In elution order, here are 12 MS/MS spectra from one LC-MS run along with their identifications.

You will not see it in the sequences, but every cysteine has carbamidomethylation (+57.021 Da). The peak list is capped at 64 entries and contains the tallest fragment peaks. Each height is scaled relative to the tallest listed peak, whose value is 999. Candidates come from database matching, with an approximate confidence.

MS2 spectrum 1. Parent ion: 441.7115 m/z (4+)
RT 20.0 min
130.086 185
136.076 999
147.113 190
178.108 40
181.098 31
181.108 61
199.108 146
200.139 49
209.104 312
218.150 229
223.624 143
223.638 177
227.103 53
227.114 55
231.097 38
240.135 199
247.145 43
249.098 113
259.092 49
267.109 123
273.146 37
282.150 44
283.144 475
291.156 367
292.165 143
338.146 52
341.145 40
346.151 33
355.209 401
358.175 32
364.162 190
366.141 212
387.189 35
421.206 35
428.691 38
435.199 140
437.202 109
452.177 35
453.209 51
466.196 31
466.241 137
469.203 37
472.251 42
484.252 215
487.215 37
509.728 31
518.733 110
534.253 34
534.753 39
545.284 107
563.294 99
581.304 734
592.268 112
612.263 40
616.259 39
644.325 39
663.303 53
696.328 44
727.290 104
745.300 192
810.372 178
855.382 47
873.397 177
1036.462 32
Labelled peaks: 136.076 [immonium Y] | 581.304 [y5] | 283.144 [a2] | 355.209 [y3] | 291.156 [y5^2] | 209.104 [internal HA] | 218.150 [y2] | 484.252 [y4] | 147.113 [y1] | 364.162 [internal PEH] | 130.086 [y1-NH3] | 810.372 [y7] | 199.108 [internal PE-CO] | 292.165 [internal YK] | 435.199 [internal PEHA] | 466.241 [y4-H2O] | 267.109 [internal EH] | 249.098 [internal EH-H2O] | 592.268 [b9^2] | 563.294 [y5-H2O] | 181.108 [internal HA-CO] | 663.303 [y11^2] | 227.103 [internal PE] | 338.146 [internal EHA] | 259.092 [internal EE] | 200.139 [y2-H2O] | 696.328 [y6] | 282.150 [y5-H2O^2] | 178.108 [y3^2] | 534.753 [b8^2] | 231.097 [internal EE-CO] | 487.215 [internal EKND] | 421.206 [internal YKE] | 387.189 [internal KEE] | 346.151 [internal PEH-H2O] | 358.175 [internal KND]
Call: FYKEEEKNDPEHAK (prob. 99%)
Formula: C78H114N20O27
Calculated monoisotopic mass: 1762.8162 Da
Bonds covered: 8 of 13
Source protein: Phosphoglycerate kinase (KK1_046179, A0A151QRT5)
Protein positions: 201-214
Observed mass: 1762.817 Da

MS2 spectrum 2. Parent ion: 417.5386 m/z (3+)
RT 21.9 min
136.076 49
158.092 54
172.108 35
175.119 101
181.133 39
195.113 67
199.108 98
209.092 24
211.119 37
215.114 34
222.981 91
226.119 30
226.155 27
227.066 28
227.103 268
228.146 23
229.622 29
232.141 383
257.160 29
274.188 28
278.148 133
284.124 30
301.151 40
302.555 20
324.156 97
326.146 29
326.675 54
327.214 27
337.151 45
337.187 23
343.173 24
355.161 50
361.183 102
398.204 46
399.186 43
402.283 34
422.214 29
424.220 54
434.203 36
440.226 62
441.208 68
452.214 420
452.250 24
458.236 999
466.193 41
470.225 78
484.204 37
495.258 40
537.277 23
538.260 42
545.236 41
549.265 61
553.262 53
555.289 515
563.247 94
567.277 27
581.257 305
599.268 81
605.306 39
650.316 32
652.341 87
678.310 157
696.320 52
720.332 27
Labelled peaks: 458.236 [y4] | 555.289 [y5] | 452.214 [b4-H2O] | 232.141 [y2] | 581.257 [b5-H2O] | 227.103 [b4-NH3^2] | 678.310 [b6-H2O] | 278.148 [y5^2] | 361.183 [y3] | 175.119 [y1] | 324.156 [internal PEP] | 652.341 [y6] | 599.268 [b5] | 470.225 [b4] | 441.208 [y4-NH3] | 195.113 [internal PP] | 440.226 [y4-H2O] | 326.675 [y6^2] | 158.092 [y1-NH3] | 696.320 [b6] | 355.161 [b3-H2O] | 538.260 [y5-NH3] | 495.258 [y9-NH3^2] | 215.114 [y2-NH3] | 284.124 [internal PEG] | 229.622 [y4^2] | 227.066 [b2-H2O] | 226.155 [internal KP] | 343.173 [y3-H2O] | 452.250 [internal KPEP] | 537.277 [y5-H2O]
Call: EDKPEPPPEGR (prob. 99%)
Formula: C53H83N15O20
Calculated monoisotopic mass: 1249.5939 Da
Bonds covered: 7 of 10
Observed mass: 1249.594 Da

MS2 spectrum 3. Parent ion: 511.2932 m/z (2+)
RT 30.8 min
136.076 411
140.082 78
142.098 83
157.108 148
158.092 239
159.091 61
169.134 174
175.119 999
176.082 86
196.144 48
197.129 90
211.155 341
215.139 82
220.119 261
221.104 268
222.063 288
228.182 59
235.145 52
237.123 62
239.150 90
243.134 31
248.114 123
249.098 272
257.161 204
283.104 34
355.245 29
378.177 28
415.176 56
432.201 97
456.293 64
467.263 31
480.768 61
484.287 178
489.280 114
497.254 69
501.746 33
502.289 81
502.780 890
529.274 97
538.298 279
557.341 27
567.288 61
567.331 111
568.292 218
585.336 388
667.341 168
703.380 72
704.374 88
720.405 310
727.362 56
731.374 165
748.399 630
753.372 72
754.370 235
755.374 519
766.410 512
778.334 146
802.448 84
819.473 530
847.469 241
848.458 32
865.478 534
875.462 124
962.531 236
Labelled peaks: 175.119 [y1] | 502.780 [parent-NH3^2] | 748.399 [b6] | 865.478 [y7] | 819.473 [a7] | 766.410 [y6] | 136.076 [immonium Y] | 585.336 [b5] | 720.405 [a6] | 538.298 [y4] | 847.469 [b7] | 158.092 [y1-NH3] | 257.161 [y2-NH3] | 484.287 [b4] | 667.341 [y5] | 731.374 [b6-NH3] | 157.108 [y1-H2O] | 567.331 [b5-H2O] | 239.150 [b2-NH3] | 502.289 [parent-H2O^2] | 456.293 [a4] | 228.182 [a2] | 848.458 [y7-NH3] | 467.263 [b4-NH3] | 355.245 [b3] | 557.341 [a5]
Call: RVVETYVR (prob. 99%)
Formula: C45H76N14O13
Calculated monoisotopic mass: 1020.5716 Da
Bonds covered: 7 of 7
Source protein: Acetyl-CoA carboxylase (KK1_025241, A0A151SDE1)
Protein positions: 1088-1095
Observed mass: 1020.572 Da

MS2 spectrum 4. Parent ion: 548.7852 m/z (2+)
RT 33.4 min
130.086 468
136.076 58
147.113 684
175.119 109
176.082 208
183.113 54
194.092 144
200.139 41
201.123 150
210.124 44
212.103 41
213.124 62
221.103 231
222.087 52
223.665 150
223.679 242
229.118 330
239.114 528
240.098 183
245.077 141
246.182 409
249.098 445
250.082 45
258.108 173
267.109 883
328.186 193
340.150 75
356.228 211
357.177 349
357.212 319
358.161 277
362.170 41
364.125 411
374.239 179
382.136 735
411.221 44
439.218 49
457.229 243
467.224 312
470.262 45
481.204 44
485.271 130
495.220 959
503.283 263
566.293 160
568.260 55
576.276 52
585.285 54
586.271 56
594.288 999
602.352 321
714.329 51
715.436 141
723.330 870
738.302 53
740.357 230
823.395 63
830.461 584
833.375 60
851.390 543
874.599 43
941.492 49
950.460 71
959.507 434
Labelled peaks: 594.288 [b5] | 495.220 [b4] | 267.109 [b2] | 723.330 [b6] | 382.136 [b3] | 147.113 [y1] | 830.461 [y7] | 851.390 [b7] | 239.114 [a2] | 130.086 [y1-NH3] | 249.098 [b2-H2O] | 959.507 [y8] | 364.125 [b3-H2O] | 246.182 [y2] | 357.177 [internal VEQ] | 229.118 [internal DI] | 602.352 [y5] | 357.212 [y3-NH3] | 467.224 [b8-NH3^2] | 358.161 [internal EDI] | 503.283 [y4] | 457.229 [internal EDIV] | 356.228 [y3-H2O] | 328.186 [internal DIV] | 240.098 [internal EQ-H2O] | 374.239 [y3] | 258.108 [internal EQ] | 566.293 [a5] | 201.123 [internal DI-CO] | 245.077 [internal ED] | 715.436 [y6] | 485.271 [y4-H2O] | 340.150 [internal EDI-H2O] | 950.460 [b8] | 823.395 [a7] | 833.375 [b7-H2O] | 576.276 [b5-H2O] | 941.492 [y8-H2O] | 470.262 [internal IVEQ] | 362.170 [b6^2]
Call: HEDIVEQVK (prob. 99%)
Formula: C47H77N13O17
Calculated monoisotopic mass: 1095.5560 Da
Bonds covered: 8 of 8
Observed mass: 1095.556 Da

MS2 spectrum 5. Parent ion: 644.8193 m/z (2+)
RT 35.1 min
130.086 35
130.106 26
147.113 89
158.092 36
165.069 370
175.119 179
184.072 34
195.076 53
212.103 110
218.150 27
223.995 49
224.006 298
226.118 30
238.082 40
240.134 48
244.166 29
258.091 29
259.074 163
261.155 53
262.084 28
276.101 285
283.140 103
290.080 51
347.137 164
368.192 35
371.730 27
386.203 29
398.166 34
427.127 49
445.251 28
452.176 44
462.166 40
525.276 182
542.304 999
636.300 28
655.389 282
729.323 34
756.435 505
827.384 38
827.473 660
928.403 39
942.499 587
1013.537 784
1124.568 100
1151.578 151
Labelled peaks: 542.304 [y5] | 1013.537 [y10] | 827.473 [y8] | 942.499 [y9] | 756.435 [y7] | 276.101 [b2] | 655.389 [y6] | 525.276 [y5-NH3] | 175.119 [y1] | 347.137 [b3] | 259.074 [b2-NH3] | 212.103 [b2-CH4SO] | 283.140 [b3-CH4SO] | 1124.568 [y11-NH3] | 240.134 [internal PAA] | 462.166 [b4] | 158.092 [y1-NH3] | 368.192 [internal PAAQ] | 729.323 [b7-H2O] | 398.166 [b4-CH4SO] | 258.091 [b2-H2O] | 445.251 [y4] | 636.300 [parent-NH3^2]
Call: M(ox)QADATLPAAQR (prob. 99%)
Formula: C52H89N17O19S
Calculated monoisotopic mass: 1287.6241 Da
Bonds covered: 8 of 11
Source protein: Mitochondrial dicarboxylate/tricarboxylate transporter DTC (KK1_032728, A0A151RT71)
Protein positions: 136-147
Observed mass: 1287.624 Da

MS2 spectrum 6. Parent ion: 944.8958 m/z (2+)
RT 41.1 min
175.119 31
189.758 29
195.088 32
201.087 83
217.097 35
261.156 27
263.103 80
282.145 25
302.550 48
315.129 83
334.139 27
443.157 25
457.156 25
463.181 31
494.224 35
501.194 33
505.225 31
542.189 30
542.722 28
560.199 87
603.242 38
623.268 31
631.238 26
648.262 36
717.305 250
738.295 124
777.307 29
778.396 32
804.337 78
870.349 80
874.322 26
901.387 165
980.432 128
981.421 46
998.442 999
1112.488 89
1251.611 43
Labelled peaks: 998.442 [y9] | 717.305 [y6] | 901.387 [y8] | 980.432 [y9-H2O] | 1112.488 [y10] | 560.199 [b5-NH3] | 315.129 [internal AEN] | 201.087 [internal AE] | 263.103 [b2] | 804.337 [y7] | 981.421 [y9-NH3] | 648.262 [b6] | 494.224 [internal PPSPD] | 505.225 [y4] | 463.181 [b4] | 623.268 [internal PPSPDE] | 777.307 [b7] | 334.139 [b3] | 261.156 [y2] | 631.238 [b6-NH3] | 874.322 [b8-NH3] | 282.145 [internal PPS] | 457.156 [internal PDED]
Call: FDAENAENPPSPDEDNK (prob. 99%)
Formula: C78H113N21O34
Calculated monoisotopic mass: 1887.7759 Da
Bonds covered: 11 of 16
Source protein: Superoxide dismutase (KK1_023133, A0A151T157)
Protein positions: 163-179
Observed mass: 1887.777 Da

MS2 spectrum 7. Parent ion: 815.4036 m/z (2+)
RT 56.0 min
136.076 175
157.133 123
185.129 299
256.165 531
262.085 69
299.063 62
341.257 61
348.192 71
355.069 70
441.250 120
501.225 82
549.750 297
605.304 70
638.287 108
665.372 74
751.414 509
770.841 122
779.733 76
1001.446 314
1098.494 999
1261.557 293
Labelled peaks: 1098.494 [y10] | 256.165 [b3] | 1001.446 [y9] | 185.129 [b2] | 549.750 [y10^2] | 1261.557 [y11] | 136.076 [immonium Y] | 157.133 [a2] | 638.287 [y6] | 501.225 [y9^2] | 348.192 [internal AIY]
Call: ALAIYPPHEGGYEGR (prob. 90%)
Formula: C74H108N20O22
Calculated monoisotopic mass: 1628.7947 Da
Bonds covered: 6 of 14
Source protein: NAD(P)H-quinone oxidoreductase subunit N (KK1_044396, A0A151QWK6)
Protein positions: 91-105
Observed mass: 1628.793 Da

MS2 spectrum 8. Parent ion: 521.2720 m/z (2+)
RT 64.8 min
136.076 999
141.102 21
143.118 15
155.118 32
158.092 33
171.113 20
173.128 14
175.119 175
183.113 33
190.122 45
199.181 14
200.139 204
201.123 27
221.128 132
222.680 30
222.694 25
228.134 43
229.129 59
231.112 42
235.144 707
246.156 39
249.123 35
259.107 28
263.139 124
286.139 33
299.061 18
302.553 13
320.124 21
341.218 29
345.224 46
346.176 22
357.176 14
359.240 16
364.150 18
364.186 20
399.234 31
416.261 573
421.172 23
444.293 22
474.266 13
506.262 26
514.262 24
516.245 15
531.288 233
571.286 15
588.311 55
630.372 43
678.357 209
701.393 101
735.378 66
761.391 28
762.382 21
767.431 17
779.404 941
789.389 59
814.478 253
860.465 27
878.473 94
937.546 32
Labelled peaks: 136.076 [immonium Y] | 779.404 [y7] | 235.144 [a2] | 416.261 [y4] | 531.288 [y5] | 678.357 [y6] | 175.119 [y1] | 221.128 [internal TF-CO] | 263.139 [b2] | 878.473 [y8] | 229.129 [y2-NH3] | 231.112 [internal TF-H2O] | 246.156 [y2] | 249.123 [internal TF] | 158.092 [y1-NH3] | 286.139 [internal DGL] | 183.113 [internal VT-H2O] | 399.234 [y4-NH3] | 761.391 [y7-H2O] | 201.123 [internal VT] | 860.465 [y8-H2O] | 514.262 [y5-NH3] | 421.172 [internal TFDG] | 346.176 [b3-H2O] | 762.382 [y7-NH3] | 320.124 [internal FDG] | 364.186 [b3] | 171.113 [internal GL] | 364.150 [internal TFD] | 359.240 [y3] | 143.118 [internal GL-CO] | 173.128 [internal VT-CO] | 357.176 [internal DGLA]
Call: YVTFDGLAR (prob. 99%)
Formula: C48H72N12O14
Calculated monoisotopic mass: 1040.5291 Da
Bonds covered: 8 of 8
Source protein: NAD-dependent epimerase/dehydratase domain-containing protein (KK1_010573, A0A151TWC4)
Protein positions: 279-287
Observed mass: 1040.529 Da
Probably co-isolated: NILLNEGIR (2+, m/z 521.31): 228.134 [b2] | 341.218 [b3] | 345.224 [y3] | 474.266 [y4] | 588.311 [y5] | 701.393 [y6] | 814.478 [y7]

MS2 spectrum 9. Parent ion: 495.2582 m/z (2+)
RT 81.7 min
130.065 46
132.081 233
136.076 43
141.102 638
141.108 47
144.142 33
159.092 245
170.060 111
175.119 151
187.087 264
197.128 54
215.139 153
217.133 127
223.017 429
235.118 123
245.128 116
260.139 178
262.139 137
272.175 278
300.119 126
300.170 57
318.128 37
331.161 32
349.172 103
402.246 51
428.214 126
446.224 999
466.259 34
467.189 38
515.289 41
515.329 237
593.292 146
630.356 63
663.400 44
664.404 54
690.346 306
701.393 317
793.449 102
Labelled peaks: 446.224 [y4] | 690.346 [y6] | 272.175 [a2] | 159.092 [immonium W] | 593.292 [y5] | 262.139 [y2] | 300.119 [internal PSD] | 428.214 [y4-H2O] | 349.172 [y3] | 300.170 [b2] | 331.161 [y3-H2O]
Call: LWPFPSDK (prob. 98%)
Formula: C49H68N10O12
Calculated monoisotopic mass: 988.5018 Da
Bonds covered: 5 of 7
Source protein: Alpha-amylase (KK1_027256, A0A151S840)
Protein positions: 316-323
Observed mass: 988.502 Da

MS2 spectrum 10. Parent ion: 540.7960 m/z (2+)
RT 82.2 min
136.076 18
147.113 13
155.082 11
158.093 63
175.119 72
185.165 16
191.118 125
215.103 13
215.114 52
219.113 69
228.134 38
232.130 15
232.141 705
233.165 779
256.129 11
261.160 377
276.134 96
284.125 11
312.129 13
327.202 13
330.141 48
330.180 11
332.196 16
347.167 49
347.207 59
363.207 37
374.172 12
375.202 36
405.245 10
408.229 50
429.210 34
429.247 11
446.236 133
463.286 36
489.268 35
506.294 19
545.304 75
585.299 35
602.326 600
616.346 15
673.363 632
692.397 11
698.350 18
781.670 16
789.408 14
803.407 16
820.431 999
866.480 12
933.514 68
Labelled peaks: 820.431 [y8] | 233.165 [a2] | 232.141 [y2] | 673.363 [y7] | 602.326 [y6] | 261.160 [b2] | 446.236 [y4] | 191.118 [internal FA-CO] | 276.134 [internal FAG] | 545.304 [y5] | 175.119 [y1] | 219.113 [internal FA] | 933.514 [y9] | 158.093 [y1-NH3] | 215.114 [y2-NH3] | 408.229 [b3] | 347.167 [y3] | 330.141 [y3-NH3] | 228.134 [internal AGV] | 375.202 [internal FAGV] | 585.299 [y6-NH3] | 429.210 [y4-NH3] | 332.196 [internal LFA] | 803.407 [y8-NH3] | 215.103 [internal VD] | 327.202 [internal AGVV]
Call: FLFAGVVDGR (prob. 99%)
Formula: C51H77N13O13
Calculated monoisotopic mass: 1079.5764 Da
Bonds covered: 9 of 9
Source protein: 5-methyltetrahydropteroyltriglutamate--homocysteine S-methyltransferase (KK1_014786, A0A151SX55)
Protein positions: 287-296
Observed mass: 1079.577 Da

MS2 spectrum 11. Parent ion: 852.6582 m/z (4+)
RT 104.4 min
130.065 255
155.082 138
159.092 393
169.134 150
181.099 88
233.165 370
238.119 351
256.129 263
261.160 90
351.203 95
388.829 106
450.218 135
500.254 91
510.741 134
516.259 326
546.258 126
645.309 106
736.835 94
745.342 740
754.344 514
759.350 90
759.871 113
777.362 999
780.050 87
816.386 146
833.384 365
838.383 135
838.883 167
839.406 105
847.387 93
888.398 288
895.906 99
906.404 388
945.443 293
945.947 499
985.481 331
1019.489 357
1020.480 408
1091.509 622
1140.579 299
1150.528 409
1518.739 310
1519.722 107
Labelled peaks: 777.362 [y7] | 745.342 [b13-H2O^2] | 1091.509 [b9] | 754.344 [b13^2] | 945.947 [b16^2 isotope] | 1150.528 [y10] | 1020.480 [b8] | 159.092 [immonium W] | 906.404 [y8] | 1019.489 [y9] | 238.119 [internal PGT-H2O] | 985.481 [y18-H2O^2] | 516.259 [b4] | 1518.739 [y14] | 945.443 [b16^2] | 888.398 [y8-H2O] | 256.129 [internal PGT] | 838.883 [b14-H2O^2 isotope] | 155.082 [internal PG] | 838.383 [b14-H2O^2] | 450.218 [y4] | 510.741 [b8^2] | 546.258 [b9^2] | 759.871 [y14^2] | 645.309 [b11^2] | 895.906 [b15^2] | 351.203 [internal PVPG] | 847.387 [b14^2] | 500.254 [internal PGTLM] | 759.350 [y7-H2O]
Call: RLMDYGFHAPTMSWPVPGTLMIEPTESESK (prob. 90%)
Formula: C152H231N37O46S3
Calculated monoisotopic mass: 3406.6036 Da
Bonds covered: 13 of 29
Source protein: Glycine cleavage system P protein (KK1_004834, A0A151TYW0)
Protein positions: 909-938
Observed mass: 3406.604 Da

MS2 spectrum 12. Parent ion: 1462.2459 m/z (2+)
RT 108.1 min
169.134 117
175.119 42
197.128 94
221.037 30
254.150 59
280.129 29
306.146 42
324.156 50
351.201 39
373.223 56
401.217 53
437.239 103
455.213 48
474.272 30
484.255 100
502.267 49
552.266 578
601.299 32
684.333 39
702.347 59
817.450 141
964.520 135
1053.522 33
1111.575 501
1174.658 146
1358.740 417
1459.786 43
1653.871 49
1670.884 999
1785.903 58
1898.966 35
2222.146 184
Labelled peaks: 1670.884 [y17] | 552.266 [internal PPELD] | 1111.575 [y22^2] | 1358.740 [y14] | 2222.146 [y22] | 1174.658 [y12] | 817.450 [y9] | 964.520 [y10] | 169.134 [internal PV-CO] | 437.239 [internal PPEL] | 197.128 [internal PV] | 254.150 [internal PVG] | 702.347 [b7] | 1785.903 [y18] | 401.217 [internal PVGF] | 324.156 [internal PPE] | 502.267 [internal PVGFT] | 1653.871 [y17-NH3] | 455.213 [internal PELD] | 1459.786 [y15] | 175.119 [y1] | 306.146 [internal GFT] | 684.333 [b7-H2O] | 601.299 [b6] | 280.129 [b3-H2O]
Call: EAPVGFTPPELDPNTPSPIFGGSTGGLLR (prob. 90%)
Formula: C132H203N33O42
Calculated monoisotopic mass: 2922.4763 Da
Bonds covered: 10 of 28
Source protein: Photosystem I reaction center subunit II, chloroplastic (KK1_007735, A0A151U6Z0)
Protein positions: 59-87
Observed mass: 2922.477 Da

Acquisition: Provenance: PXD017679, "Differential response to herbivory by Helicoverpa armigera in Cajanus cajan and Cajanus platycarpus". The sample under study is from Cajanus cajan. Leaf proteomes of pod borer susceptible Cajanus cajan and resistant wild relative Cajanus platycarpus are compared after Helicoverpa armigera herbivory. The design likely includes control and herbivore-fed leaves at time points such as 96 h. Conditions of this sample: material: leaf. Peptides were produced with trypsin as the protease. Measurements were performed with Q Exactive HF as the instrument.